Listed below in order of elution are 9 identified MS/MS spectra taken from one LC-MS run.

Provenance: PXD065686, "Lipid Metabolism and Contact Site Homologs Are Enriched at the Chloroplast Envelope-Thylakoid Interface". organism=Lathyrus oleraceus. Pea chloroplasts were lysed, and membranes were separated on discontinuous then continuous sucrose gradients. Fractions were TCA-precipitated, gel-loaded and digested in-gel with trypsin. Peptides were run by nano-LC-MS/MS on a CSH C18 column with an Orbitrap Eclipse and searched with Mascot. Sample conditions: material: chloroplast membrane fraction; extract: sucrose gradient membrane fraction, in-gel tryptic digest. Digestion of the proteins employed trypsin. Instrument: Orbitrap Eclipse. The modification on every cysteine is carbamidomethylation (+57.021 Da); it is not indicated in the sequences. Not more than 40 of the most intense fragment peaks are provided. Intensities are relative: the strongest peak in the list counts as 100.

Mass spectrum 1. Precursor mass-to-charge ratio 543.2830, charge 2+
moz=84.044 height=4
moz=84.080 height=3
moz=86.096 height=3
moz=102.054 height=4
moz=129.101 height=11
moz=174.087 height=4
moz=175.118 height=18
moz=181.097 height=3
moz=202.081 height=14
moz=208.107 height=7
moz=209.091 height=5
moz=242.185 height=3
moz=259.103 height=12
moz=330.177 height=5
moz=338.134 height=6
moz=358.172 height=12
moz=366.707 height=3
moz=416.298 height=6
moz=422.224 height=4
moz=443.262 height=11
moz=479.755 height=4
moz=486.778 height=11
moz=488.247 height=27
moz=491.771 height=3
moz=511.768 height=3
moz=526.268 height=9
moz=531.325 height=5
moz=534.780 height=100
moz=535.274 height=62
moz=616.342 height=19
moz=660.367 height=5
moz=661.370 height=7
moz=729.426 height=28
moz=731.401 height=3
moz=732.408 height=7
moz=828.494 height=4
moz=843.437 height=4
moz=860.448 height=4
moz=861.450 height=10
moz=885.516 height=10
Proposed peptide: QPEAEDKIR (0.99)
Formula: C45H76N14O17
Precursor mass error: +0.1 ppm
Intensity explained: 16%
Ion assignments:
moz=84.044 height=4 ann=Imm-E-H2O
moz=84.080 height=3 ann=Imm-K-NH3
moz=86.096 height=3 ann=Imm-L/I
moz=102.054 height=4 ann=Imm-E
moz=129.101 height=11 ann=?
moz=174.087 height=4 ann=?
moz=175.118 height=18 ann=y1
moz=181.097 height=3 ann=?
moz=202.081 height=14 ann=?
moz=208.107 height=7 ann=b2-H2O
moz=209.091 height=5 ann=b2-NH3
moz=242.185 height=3 ann=?
moz=259.103 height=12 ann=?
moz=330.177 height=5 ann=?
moz=338.134 height=6 ann=b3-NH3
moz=358.172 height=12 ann=?
moz=366.707 height=3 ann=?
moz=416.298 height=6 ann=y3
moz=422.224 height=4 ann=?
moz=443.262 height=11 ann=?
moz=479.755 height=4 ann=?
moz=486.778 height=11 ann=?
moz=488.247 height=27 ann=?
moz=491.771 height=3 ann=?
moz=511.768 height=3 ann=?
moz=526.268 height=9 ann=?
moz=531.325 height=5 ann=y4
moz=534.780 height=100 ann=?
moz=535.274 height=62 ann=?
moz=616.342 height=19 ann=?
moz=660.367 height=5 ann=y5
moz=661.370 height=7 ann=?
moz=729.426 height=28 ann=?
moz=731.401 height=3 ann=y6
moz=732.408 height=7 ann=?
moz=828.494 height=4 ann=?
moz=843.437 height=4 ann=?
moz=860.448 height=4 ann=y7
moz=861.450 height=10 ann=?
moz=885.516 height=10 ann=?

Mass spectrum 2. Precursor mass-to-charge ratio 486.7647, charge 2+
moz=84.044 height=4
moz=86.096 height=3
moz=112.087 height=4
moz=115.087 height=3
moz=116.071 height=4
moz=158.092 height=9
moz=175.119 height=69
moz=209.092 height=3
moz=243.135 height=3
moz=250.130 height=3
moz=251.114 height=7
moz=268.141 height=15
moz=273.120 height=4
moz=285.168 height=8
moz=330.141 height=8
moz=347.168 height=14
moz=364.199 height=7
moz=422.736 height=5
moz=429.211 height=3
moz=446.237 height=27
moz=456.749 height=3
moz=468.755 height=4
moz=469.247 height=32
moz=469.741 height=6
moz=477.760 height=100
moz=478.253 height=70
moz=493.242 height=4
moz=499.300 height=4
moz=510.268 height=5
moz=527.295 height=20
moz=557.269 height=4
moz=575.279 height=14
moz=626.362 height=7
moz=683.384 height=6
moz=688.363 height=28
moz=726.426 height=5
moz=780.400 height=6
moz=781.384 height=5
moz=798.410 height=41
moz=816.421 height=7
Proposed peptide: QRLEVGDR (0.99)
Formula: C39H69N15O14
Precursor mass error: +0.0 ppm
Intensity explained: 85%
Ion assignments:
moz=84.044 height=4 ann=Imm-E-H2O
moz=86.096 height=3 ann=Imm-L/I
moz=112.087 height=4 ann=Imm-R-NH3
moz=115.087 height=3 ann=?
moz=116.071 height=4 ann=?
moz=158.092 height=9 ann=y1-NH3
moz=175.119 height=69 ann=y1
moz=209.092 height=3 ann=?
moz=243.135 height=3 ann=LE internal
moz=250.130 height=3 ann=?
moz=251.114 height=7 ann=?
moz=268.141 height=15 ann=b2-NH3
moz=273.120 height=4 ann=y2-NH3
moz=285.168 height=8 ann=b2
moz=330.141 height=8 ann=y3-NH3
moz=347.168 height=14 ann=y3
moz=364.199 height=7 ann=?
moz=422.736 height=5 ann=y7(2+)
moz=429.211 height=3 ann=y4-NH3
moz=446.237 height=27 ann=y4
moz=456.749 height=3 ann=?
moz=468.755 height=4 ann=?
moz=469.247 height=32 ann=?
moz=469.741 height=6 ann=?
moz=477.760 height=100 ann=parent-H2O(2+)
moz=478.253 height=70 ann=parent-NH3(2+)
moz=493.242 height=4 ann=?
moz=499.300 height=4 ann=a4
moz=510.268 height=5 ann=b4-NH3
moz=527.295 height=20 ann=b4
moz=557.269 height=4 ann=y5-H2O
moz=575.279 height=14 ann=y5
moz=626.362 height=7 ann=b5
moz=683.384 height=6 ann=b6
moz=688.363 height=28 ann=y6
moz=726.426 height=5 ann=?
moz=780.400 height=6 ann=b7-H2O
moz=781.384 height=5 ann=b7-NH3
moz=798.410 height=41 ann=b7
moz=816.421 height=7 ann=?

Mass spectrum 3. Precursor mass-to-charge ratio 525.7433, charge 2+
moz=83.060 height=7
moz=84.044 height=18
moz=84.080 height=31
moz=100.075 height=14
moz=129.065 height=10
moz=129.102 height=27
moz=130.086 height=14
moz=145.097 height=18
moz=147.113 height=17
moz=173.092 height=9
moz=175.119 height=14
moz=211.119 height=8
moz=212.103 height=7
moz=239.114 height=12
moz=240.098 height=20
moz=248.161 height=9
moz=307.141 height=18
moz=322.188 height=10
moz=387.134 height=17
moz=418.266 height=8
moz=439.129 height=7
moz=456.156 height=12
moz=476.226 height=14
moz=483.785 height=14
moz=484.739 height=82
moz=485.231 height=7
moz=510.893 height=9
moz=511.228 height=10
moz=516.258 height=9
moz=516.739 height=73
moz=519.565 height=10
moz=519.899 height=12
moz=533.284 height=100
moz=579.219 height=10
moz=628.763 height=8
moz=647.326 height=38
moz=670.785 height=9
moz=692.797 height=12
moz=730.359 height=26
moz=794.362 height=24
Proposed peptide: QQM(+15.99)NPNFR (0.99)
Formula: C43H67N15O14S
Precursor mass error: +0.7 ppm
Intensity explained: 48%
Ion assignments:
moz=83.060 height=7 ann=?
moz=84.044 height=18 ann=Imm-Q-NH3
moz=84.080 height=31 ann=?
moz=100.075 height=14 ann=?
moz=129.065 height=10 ann=?
moz=129.102 height=27 ann=?
moz=130.086 height=14 ann=?
moz=145.097 height=18 ann=?
moz=147.113 height=17 ann=?
moz=173.092 height=9 ann=?
moz=175.119 height=14 ann=y1
moz=211.119 height=8 ann=?
moz=212.103 height=7 ann=NP internal
moz=239.114 height=12 ann=b2-H2O
moz=240.098 height=20 ann=b2-NH3
moz=248.161 height=9 ann=?
moz=307.141 height=18 ann=?
moz=322.188 height=10 ann=y2
moz=387.134 height=17 ann=b3-NH3
moz=418.266 height=8 ann=?
moz=439.129 height=7 ann=?
moz=456.156 height=12 ann=?
moz=476.226 height=14 ann=?
moz=483.785 height=14 ann=?
moz=484.739 height=82 ann=?
moz=485.231 height=7 ann=?
moz=510.893 height=9 ann=?
moz=511.228 height=10 ann=?
moz=516.258 height=9 ann=y4-NH3
moz=516.739 height=73 ann=parent-H2O(2+)
moz=519.565 height=10 ann=?
moz=519.899 height=12 ann=?
moz=533.284 height=100 ann=y4
moz=579.219 height=10 ann=?
moz=628.763 height=8 ann=?
moz=647.326 height=38 ann=y5
moz=670.785 height=9 ann=?
moz=692.797 height=12 ann=?
moz=730.359 height=26 ann=y6-CH4SO
moz=794.362 height=24 ann=y6

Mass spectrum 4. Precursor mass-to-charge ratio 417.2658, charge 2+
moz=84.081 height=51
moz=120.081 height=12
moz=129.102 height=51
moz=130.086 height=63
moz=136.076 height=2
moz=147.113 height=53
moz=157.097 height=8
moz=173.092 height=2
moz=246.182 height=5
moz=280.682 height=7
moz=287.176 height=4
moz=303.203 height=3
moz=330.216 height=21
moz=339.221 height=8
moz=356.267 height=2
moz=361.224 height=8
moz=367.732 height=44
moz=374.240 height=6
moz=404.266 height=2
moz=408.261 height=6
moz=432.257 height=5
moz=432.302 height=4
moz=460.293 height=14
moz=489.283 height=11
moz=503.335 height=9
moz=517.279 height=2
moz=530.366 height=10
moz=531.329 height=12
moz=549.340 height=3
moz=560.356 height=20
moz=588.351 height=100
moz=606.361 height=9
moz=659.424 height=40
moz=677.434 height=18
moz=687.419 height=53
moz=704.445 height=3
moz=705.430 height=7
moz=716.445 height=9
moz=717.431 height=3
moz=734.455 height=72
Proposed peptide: VGFKVGVK (0.99)
Formula: C40H68N10O9
Precursor mass error: -0.0 ppm
Intensity explained: 85%
Ion assignments:
moz=84.081 height=51 ann=Imm-K-NH3
moz=120.081 height=12 ann=Imm-F
moz=129.102 height=51 ann=a2
moz=130.086 height=63 ann=y1-NH3
moz=136.076 height=2 ann=?
moz=147.113 height=53 ann=y1
moz=157.097 height=8 ann=b2
moz=173.092 height=2 ann=?
moz=246.182 height=5 ann=y2
moz=280.682 height=7 ann=?
moz=287.176 height=4 ann=?
moz=303.203 height=3 ann=y3
moz=330.216 height=21 ann=?
moz=339.221 height=8 ann=y6(2+)
moz=356.267 height=2 ann=?
moz=361.224 height=8 ann=?
moz=367.732 height=44 ann=y7(2+)
moz=374.240 height=6 ann=?
moz=404.266 height=2 ann=a4
moz=408.261 height=6 ann=parent-H2O(2+)
moz=432.257 height=5 ann=b4
moz=432.302 height=4 ann=?
moz=460.293 height=14 ann=?
moz=489.283 height=11 ann=?
moz=503.335 height=9 ann=a5
moz=517.279 height=2 ann=?
moz=530.366 height=10 ann=y5
moz=531.329 height=12 ann=b5
moz=549.340 height=3 ann=?
moz=560.356 height=20 ann=a6
moz=588.351 height=100 ann=b6
moz=606.361 height=9 ann=?
moz=659.424 height=40 ann=a7
moz=677.434 height=18 ann=y6
moz=687.419 height=53 ann=b7
moz=704.445 height=3 ann=?
moz=705.430 height=7 ann=?
moz=716.445 height=9 ann=?
moz=717.431 height=3 ann=y7-NH3
moz=734.455 height=72 ann=y7

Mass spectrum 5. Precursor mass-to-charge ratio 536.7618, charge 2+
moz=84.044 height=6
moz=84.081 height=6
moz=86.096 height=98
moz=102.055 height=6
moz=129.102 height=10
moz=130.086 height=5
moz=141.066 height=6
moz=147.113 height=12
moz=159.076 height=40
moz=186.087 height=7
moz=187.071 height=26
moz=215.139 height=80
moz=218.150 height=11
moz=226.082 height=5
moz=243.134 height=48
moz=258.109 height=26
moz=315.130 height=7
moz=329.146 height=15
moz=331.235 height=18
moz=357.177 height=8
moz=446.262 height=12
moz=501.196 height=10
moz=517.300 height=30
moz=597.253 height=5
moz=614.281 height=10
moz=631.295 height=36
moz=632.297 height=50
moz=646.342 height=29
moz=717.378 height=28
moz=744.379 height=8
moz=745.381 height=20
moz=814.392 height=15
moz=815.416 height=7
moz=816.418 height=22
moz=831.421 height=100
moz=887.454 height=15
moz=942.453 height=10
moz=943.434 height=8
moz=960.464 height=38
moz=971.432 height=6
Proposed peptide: DAAALPEEEK (0.99)
Formula: C45H73N11O19
Precursor mass error: +0.6 ppm
Intensity explained: 34%
Ion assignments:
moz=84.044 height=6 ann=Imm-E-H2O
moz=84.081 height=6 ann=Imm-K-NH3
moz=86.096 height=98 ann=Imm-L/I
moz=102.055 height=6 ann=Imm-E
moz=129.102 height=10 ann=y1-H2O
moz=130.086 height=5 ann=y1-NH3
moz=141.066 height=6 ann=?
moz=147.113 height=12 ann=y1
moz=159.076 height=40 ann=a2
moz=186.087 height=7 ann=?
moz=187.071 height=26 ann=b2
moz=215.139 height=80 ann=?
moz=218.150 height=11 ann=?
moz=226.082 height=5 ann=?
moz=243.134 height=48 ann=?
moz=258.109 height=26 ann=b3
moz=315.130 height=7 ann=?
moz=329.146 height=15 ann=b4
moz=331.235 height=18 ann=?
moz=357.177 height=8 ann=?
moz=446.262 height=12 ann=?
moz=501.196 height=10 ann=?
moz=517.300 height=30 ann=?
moz=597.253 height=5 ann=?
moz=614.281 height=10 ann=?
moz=631.295 height=36 ann=y5
moz=632.297 height=50 ann=?
moz=646.342 height=29 ann=?
moz=717.378 height=28 ann=?
moz=744.379 height=8 ann=y6
moz=745.381 height=20 ann=?
moz=814.392 height=15 ann=?
moz=815.416 height=7 ann=y7
moz=816.418 height=22 ann=?
moz=831.421 height=100 ann=?
moz=887.454 height=15 ann=?
moz=942.453 height=10 ann=?
moz=943.434 height=8 ann=?
moz=960.464 height=38 ann=?
moz=971.432 height=6 ann=?

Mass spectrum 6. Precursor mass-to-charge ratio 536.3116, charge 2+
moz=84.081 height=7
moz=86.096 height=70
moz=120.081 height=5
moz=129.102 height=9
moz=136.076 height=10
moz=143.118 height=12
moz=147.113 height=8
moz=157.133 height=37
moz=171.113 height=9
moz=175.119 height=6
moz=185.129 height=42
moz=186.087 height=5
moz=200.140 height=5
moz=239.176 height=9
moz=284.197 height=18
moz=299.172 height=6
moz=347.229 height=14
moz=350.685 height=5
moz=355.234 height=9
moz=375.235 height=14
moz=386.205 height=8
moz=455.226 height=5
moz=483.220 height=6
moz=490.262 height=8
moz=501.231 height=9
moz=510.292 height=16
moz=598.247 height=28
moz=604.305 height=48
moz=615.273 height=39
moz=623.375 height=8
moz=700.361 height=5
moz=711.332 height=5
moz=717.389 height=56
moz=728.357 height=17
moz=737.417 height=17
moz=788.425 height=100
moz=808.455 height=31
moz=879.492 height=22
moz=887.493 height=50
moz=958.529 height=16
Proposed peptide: LAVAINDLSR (0.99)
Formula: C46H82N14O15
Precursor mass error: +0.2 ppm
Intensity explained: 68%
Ion assignments:
moz=84.081 height=7 ann=?
moz=86.096 height=70 ann=Imm-L/I
moz=120.081 height=5 ann=?
moz=129.102 height=9 ann=?
moz=136.076 height=10 ann=?
moz=143.118 height=12 ann=AV-CO internal
moz=147.113 height=8 ann=?
moz=157.133 height=37 ann=a2
moz=171.113 height=9 ann=AV internal
moz=175.119 height=6 ann=y1
moz=185.129 height=42 ann=b2
moz=186.087 height=5 ann=?
moz=200.140 height=5 ann=?
moz=239.176 height=9 ann=?
moz=284.197 height=18 ann=b3
moz=299.172 height=6 ann=AIN internal
moz=347.229 height=14 ann=?
moz=350.685 height=5 ann=y6-NH3(2+)
moz=355.234 height=9 ann=b4
moz=375.235 height=14 ann=y3
moz=386.205 height=8 ann=y7-NH3(2+)
moz=455.226 height=5 ann=?
moz=483.220 height=6 ann=?
moz=490.262 height=8 ann=y4
moz=501.231 height=9 ann=?
moz=510.292 height=16 ann=?
moz=598.247 height=28 ann=?
moz=604.305 height=48 ann=y5
moz=615.273 height=39 ann=?
moz=623.375 height=8 ann=?
moz=700.361 height=5 ann=y6-NH3
moz=711.332 height=5 ann=?
moz=717.389 height=56 ann=y6
moz=728.357 height=17 ann=?
moz=737.417 height=17 ann=?
moz=788.425 height=100 ann=y7
moz=808.455 height=31 ann=?
moz=879.492 height=22 ann=b9-H2O
moz=887.493 height=50 ann=y8
moz=958.529 height=16 ann=y9
Apparently also in the isolation window: DKAADNIAANLYTVK (3+, m/z 536.29): y1 147.11, y3 347.23, b5 501.23, y4 510.29, b6 615.27, y5 623.38, b7 728.36, y6 737.42, y7 808.46

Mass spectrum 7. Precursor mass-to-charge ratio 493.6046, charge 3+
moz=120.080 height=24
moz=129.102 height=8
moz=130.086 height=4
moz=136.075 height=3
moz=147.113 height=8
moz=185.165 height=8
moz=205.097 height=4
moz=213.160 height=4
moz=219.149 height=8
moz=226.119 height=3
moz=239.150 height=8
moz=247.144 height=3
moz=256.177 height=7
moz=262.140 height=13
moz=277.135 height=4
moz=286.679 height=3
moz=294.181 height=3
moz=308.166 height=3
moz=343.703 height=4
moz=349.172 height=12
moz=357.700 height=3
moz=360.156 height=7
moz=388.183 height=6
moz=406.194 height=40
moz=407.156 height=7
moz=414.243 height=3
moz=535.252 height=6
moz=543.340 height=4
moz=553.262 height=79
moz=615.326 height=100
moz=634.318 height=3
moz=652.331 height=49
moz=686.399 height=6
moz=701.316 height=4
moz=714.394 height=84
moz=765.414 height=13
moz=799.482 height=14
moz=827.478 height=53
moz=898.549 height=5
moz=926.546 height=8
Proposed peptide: VRPFDVLVFGSDK (0.99)
Formula: C69H107N17O19
Precursor mass error: -0.6 ppm
Intensity explained: 96%
Ion assignments:
moz=120.080 height=24 ann=b2-NH3(2+)
moz=129.102 height=8 ann=y1-H2O
moz=130.086 height=4 ann=y1-NH3
moz=136.075 height=3 ann=?
moz=147.113 height=8 ann=y1
moz=185.165 height=8 ann=VL-CO internal
moz=205.097 height=4 ann=FG internal
moz=213.160 height=4 ann=VL internal
moz=219.149 height=8 ann=VF-CO internal
moz=226.119 height=3 ann=?
moz=239.150 height=8 ann=b2-NH3
moz=247.144 height=3 ann=VF internal
moz=256.177 height=7 ann=b2
moz=262.140 height=13 ann=y2
moz=277.135 height=4 ann=y5(2+)
moz=286.679 height=3 ann=?
moz=294.181 height=3 ann=?
moz=308.166 height=3 ann=b5(2+)
moz=343.703 height=4 ann=?
moz=349.172 height=12 ann=y3
moz=357.700 height=3 ann=b6(2+)
moz=360.156 height=7 ann=PFD internal
moz=388.183 height=6 ann=y4-H2O
moz=406.194 height=40 ann=y4
moz=407.156 height=7 ann=FGSD internal
moz=414.243 height=3 ann=b7(2+)
moz=535.252 height=6 ann=y5-H2O
moz=543.340 height=4 ann=?
moz=553.262 height=79 ann=y5
moz=615.326 height=100 ann=b5
moz=634.318 height=3 ann=y6-H2O
moz=652.331 height=49 ann=y6
moz=686.399 height=6 ann=a6
moz=701.316 height=4 ann=?
moz=714.394 height=84 ann=b6
moz=765.414 height=13 ann=y7
moz=799.482 height=14 ann=a7
moz=827.478 height=53 ann=b7
moz=898.549 height=5 ann=a8
moz=926.546 height=8 ann=b8

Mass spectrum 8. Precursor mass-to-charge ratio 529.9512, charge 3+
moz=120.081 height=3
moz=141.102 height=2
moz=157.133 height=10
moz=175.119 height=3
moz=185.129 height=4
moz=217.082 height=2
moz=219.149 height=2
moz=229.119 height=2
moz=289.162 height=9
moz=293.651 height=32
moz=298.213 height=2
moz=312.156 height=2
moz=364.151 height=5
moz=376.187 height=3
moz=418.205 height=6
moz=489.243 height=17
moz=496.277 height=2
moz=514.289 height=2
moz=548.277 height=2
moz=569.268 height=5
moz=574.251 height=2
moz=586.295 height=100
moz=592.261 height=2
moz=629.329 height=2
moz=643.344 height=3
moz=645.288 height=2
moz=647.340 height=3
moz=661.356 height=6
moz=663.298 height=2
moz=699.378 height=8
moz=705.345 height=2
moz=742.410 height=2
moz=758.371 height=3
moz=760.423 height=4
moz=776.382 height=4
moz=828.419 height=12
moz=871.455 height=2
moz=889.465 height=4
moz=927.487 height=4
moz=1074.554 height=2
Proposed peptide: ALLSEFVEIPAENR (0.99)
Formula: C71H114N18O23
Precursor mass error: +0.8 ppm
Intensity explained: 89%
Ion assignments:
moz=120.081 height=3 ann=Imm-F
moz=141.102 height=2 ann=?
moz=157.133 height=10 ann=a2
moz=175.119 height=3 ann=y1
moz=185.129 height=4 ann=b2
moz=217.082 height=2 ann=SE internal
moz=219.149 height=2 ann=?
moz=229.119 height=2 ann=VE internal
moz=289.162 height=9 ann=y2
moz=293.651 height=32 ann=y5(2+)
moz=298.213 height=2 ann=b3
moz=312.156 height=2 ann=?
moz=364.151 height=5 ann=SEF internal
moz=376.187 height=3 ann=EFV internal
moz=418.205 height=6 ann=y3
moz=489.243 height=17 ann=y4
moz=496.277 height=2 ann=b5-H2O
moz=514.289 height=2 ann=b5
moz=548.277 height=2 ann=?
moz=569.268 height=5 ann=y5-NH3
moz=574.251 height=2 ann=?
moz=586.295 height=100 ann=y5
moz=592.261 height=2 ann=?
moz=629.329 height=2 ann=?
moz=643.344 height=3 ann=b6-H2O
moz=645.288 height=2 ann=?
moz=647.340 height=3 ann=?
moz=661.356 height=6 ann=b6
moz=663.298 height=2 ann=?
moz=699.378 height=8 ann=y6
moz=705.345 height=2 ann=?
moz=742.410 height=2 ann=b7-H2O
moz=758.371 height=3 ann=?
moz=760.423 height=4 ann=b7
moz=776.382 height=4 ann=?
moz=828.419 height=12 ann=y7
moz=871.455 height=2 ann=b8-H2O
moz=889.465 height=4 ann=b8
moz=927.487 height=4 ann=y8
moz=1074.554 height=2 ann=y9

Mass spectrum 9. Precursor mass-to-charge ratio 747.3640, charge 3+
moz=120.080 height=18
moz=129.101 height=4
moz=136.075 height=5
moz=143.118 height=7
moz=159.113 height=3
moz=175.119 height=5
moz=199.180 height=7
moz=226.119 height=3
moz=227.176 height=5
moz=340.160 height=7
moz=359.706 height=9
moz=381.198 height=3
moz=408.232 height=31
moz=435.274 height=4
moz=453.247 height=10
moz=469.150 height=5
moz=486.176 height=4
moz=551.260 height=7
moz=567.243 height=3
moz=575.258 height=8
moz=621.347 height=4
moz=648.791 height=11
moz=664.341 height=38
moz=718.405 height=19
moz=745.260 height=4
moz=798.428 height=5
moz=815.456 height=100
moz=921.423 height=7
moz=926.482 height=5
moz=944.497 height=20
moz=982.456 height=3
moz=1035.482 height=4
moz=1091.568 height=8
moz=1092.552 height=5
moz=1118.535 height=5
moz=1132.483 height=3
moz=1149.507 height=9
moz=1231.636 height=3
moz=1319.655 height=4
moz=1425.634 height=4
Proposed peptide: IPQNPNPCNNFEPPWLFR (0.98)
Formula: C103H146N28O27S
Precursor mass error: +3.1 ppm
Intensity explained: 79%
Ion assignments:
moz=120.080 height=18 ann=Imm-F
moz=129.101 height=4 ann=?
moz=136.075 height=5 ann=?
moz=143.118 height=7 ann=?
moz=159.113 height=3 ann=?
moz=175.119 height=5 ann=y1
moz=199.180 height=7 ann=?
moz=226.119 height=3 ann=PQ internal
moz=227.176 height=5 ann=?
moz=340.160 height=7 ann=PQN internal
moz=359.706 height=9 ann=y5(2+)
moz=381.198 height=3 ann=?
moz=408.232 height=31 ann=y6(2+)
moz=435.274 height=4 ann=y3
moz=453.247 height=10 ann=b4
moz=469.150 height=5 ann=?
moz=486.176 height=4 ann=NPCN internal
moz=551.260 height=7 ann=PQNPN internal
moz=567.243 height=3 ann=?
moz=575.258 height=8 ann=?
moz=621.347 height=4 ann=y4
moz=648.791 height=11 ann=?
moz=664.341 height=38 ann=b6
moz=718.405 height=19 ann=y5
moz=745.260 height=4 ann=?
moz=798.428 height=5 ann=y6-NH3
moz=815.456 height=100 ann=y6
moz=921.423 height=7 ann=b8
moz=926.482 height=5 ann=y7-H2O
moz=944.497 height=20 ann=y7
moz=982.456 height=3 ann=?
moz=1035.482 height=4 ann=?
moz=1091.568 height=8 ann=y8
moz=1092.552 height=5 ann=?
moz=1118.535 height=5 ann=?
moz=1132.483 height=3 ann=b10-NH3
moz=1149.507 height=9 ann=b10
moz=1231.636 height=3 ann=?
moz=1319.655 height=4 ann=y10
moz=1425.634 height=4 ann=b12